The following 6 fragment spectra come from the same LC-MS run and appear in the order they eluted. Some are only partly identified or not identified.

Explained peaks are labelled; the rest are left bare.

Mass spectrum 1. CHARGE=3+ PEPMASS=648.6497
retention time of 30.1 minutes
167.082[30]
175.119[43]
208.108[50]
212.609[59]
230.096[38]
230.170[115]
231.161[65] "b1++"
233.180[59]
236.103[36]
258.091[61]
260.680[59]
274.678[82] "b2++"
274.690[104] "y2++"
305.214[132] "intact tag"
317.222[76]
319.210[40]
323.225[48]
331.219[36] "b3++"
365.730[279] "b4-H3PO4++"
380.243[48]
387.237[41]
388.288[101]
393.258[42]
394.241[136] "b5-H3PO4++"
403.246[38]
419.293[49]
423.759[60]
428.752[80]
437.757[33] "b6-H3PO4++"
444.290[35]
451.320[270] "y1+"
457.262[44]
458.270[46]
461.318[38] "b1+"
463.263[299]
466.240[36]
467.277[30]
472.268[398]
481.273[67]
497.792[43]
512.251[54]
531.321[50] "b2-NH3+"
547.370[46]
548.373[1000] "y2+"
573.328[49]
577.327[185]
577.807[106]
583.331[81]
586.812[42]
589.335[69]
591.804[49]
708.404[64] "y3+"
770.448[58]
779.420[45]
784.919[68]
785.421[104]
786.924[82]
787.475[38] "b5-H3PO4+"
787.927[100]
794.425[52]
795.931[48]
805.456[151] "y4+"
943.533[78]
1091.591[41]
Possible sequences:
1. [TMTpro]-RSLS[Phospho]GSS[Phospho]PC[Carbamidomethyl]PK[TMTpro] - 95%

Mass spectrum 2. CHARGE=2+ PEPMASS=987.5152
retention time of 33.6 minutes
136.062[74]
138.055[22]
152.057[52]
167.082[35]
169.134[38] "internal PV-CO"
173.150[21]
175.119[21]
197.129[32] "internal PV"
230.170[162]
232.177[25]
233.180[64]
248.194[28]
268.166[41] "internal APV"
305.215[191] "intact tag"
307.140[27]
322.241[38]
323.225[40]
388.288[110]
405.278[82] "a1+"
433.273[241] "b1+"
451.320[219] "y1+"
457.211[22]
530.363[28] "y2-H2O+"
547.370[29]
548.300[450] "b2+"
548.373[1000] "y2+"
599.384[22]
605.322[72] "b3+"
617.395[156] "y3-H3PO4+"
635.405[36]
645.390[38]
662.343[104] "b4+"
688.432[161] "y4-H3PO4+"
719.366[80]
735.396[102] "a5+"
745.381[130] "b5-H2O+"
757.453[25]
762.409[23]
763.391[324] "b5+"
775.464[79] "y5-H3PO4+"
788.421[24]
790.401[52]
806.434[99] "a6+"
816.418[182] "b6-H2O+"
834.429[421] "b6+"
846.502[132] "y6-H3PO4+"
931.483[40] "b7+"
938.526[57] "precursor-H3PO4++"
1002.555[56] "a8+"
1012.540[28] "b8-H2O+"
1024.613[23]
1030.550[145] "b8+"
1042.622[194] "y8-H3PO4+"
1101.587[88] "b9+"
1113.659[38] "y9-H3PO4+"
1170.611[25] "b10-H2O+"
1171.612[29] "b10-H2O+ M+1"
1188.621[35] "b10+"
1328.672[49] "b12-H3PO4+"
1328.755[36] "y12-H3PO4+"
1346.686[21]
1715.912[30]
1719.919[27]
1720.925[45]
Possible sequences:
1. [TMTpro]-QDGGTAPVASAS[Phospho]PK[TMTpro] - 30%
2. [TMTpro]-QDGGTAPVAASS[Phospho]PK[TMTpro] - 20%
3. [TMTpro]-QDGGTAPVAAS[Phospho]SPK[TMTpro] - 20%

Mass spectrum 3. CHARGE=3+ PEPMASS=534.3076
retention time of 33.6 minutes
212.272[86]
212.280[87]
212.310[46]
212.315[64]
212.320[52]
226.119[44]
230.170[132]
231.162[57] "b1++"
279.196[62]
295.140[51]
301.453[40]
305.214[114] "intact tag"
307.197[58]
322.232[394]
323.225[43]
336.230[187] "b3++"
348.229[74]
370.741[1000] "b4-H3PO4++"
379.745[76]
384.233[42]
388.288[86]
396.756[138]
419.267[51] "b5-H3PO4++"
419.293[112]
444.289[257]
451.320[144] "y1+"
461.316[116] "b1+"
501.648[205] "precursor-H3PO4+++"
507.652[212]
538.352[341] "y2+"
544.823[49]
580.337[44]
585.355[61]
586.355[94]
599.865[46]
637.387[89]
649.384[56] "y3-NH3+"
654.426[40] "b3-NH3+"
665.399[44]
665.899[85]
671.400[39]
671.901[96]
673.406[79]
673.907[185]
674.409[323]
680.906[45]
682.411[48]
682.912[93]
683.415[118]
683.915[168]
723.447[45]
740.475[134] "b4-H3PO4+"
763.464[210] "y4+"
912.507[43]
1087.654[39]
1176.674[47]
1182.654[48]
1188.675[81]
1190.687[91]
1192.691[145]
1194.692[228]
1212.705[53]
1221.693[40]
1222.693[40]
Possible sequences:
1. [TMTpro]-RPLS[Phospho]PQSK[TMTpro] - 90%

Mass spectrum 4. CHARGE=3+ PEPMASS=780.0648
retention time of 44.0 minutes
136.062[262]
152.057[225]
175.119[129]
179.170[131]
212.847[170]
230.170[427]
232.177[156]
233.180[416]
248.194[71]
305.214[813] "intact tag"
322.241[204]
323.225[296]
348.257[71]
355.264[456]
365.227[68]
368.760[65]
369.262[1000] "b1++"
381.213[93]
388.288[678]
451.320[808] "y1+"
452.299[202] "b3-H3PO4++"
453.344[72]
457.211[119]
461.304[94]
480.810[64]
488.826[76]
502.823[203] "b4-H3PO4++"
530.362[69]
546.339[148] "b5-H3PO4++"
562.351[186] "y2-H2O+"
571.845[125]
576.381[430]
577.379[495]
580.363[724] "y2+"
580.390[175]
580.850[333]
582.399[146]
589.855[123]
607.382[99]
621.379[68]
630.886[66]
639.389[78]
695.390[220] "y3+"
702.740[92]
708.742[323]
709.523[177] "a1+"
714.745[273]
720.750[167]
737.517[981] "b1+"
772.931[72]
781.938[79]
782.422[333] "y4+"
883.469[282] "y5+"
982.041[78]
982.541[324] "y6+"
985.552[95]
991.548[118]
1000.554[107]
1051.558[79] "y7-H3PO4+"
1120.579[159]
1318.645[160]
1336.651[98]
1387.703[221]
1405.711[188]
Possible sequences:
1. [TMTpro]-K[TMTpro]PS[Phospho]TSS[Phospho]VTSDEK[TMTpro] - 45%
2. [TMTpro]-K[TMTpro]PST[Phospho]SS[Phospho]VTSDEK[TMTpro] - 25%
3. [TMTpro]-K[TMTpro]PS[Phospho]TSSVT[Phospho]SDEK[TMTpro] - 15%
4. [TMTpro]-K[TMTpro]PST[Phospho]SSVT[Phospho]SDEK[TMTpro] - 10%

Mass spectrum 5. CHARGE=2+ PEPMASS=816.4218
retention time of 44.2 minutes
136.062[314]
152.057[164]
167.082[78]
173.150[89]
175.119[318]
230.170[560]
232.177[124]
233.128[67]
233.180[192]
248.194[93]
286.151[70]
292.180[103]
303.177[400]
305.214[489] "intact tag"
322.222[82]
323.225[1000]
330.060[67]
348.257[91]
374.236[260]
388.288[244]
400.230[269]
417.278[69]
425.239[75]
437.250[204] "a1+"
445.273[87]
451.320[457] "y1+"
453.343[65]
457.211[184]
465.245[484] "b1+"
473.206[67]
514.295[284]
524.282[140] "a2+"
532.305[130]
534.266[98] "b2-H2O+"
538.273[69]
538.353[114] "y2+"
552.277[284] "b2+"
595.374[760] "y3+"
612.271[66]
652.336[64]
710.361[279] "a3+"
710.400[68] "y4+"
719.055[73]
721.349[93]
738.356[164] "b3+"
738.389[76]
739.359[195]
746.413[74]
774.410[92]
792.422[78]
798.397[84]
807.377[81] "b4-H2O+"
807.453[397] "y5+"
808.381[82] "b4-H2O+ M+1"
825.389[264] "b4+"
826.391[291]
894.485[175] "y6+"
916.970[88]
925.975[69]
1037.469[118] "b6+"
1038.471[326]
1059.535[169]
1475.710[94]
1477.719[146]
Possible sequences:
1. [TMTpro]-C[Carbamidomethyl]SWSPDGSK[TMTpro] - 99%

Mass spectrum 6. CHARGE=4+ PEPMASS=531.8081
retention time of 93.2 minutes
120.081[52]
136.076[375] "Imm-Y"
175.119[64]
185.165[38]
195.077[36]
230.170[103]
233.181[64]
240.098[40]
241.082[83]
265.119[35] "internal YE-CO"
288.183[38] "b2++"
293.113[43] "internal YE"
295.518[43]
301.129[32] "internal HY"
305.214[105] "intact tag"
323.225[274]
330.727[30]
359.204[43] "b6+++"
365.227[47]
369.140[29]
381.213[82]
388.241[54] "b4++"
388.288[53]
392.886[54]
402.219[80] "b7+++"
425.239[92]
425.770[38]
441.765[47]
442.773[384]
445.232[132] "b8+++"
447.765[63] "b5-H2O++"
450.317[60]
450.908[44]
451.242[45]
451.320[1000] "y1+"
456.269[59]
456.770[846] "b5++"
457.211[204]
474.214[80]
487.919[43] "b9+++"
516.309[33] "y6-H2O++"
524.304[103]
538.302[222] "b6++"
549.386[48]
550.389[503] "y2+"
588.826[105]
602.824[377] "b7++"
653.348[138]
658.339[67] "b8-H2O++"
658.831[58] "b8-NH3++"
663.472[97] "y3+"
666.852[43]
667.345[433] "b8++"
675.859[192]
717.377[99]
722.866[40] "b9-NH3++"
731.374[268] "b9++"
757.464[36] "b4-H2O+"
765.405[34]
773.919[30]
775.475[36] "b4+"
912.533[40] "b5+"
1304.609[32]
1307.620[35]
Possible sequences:
1. [TMTpro]-RNISHYEEQLVK[TMTpro] - 99%

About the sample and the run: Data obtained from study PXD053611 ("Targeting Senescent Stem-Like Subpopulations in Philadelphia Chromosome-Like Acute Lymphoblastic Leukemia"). Sample: Mus musculus. Sample details: run type: fraction series; material: leukemia cells from xenograft; health: CRLF2-rearranged Ph-like B-cell acute lymphoblastic leukemia; treatment: ruxolitinib in vivo; extract: TiO2 phosphopeptide enrichment; mixed channels: ruxolitinib 0, 3, 7, 28, 56 days in two xenograft models; fraction: 19. Proteolytic enzyme: trypsin. Spectra from Q Exactive HF, fragmentation method HCD.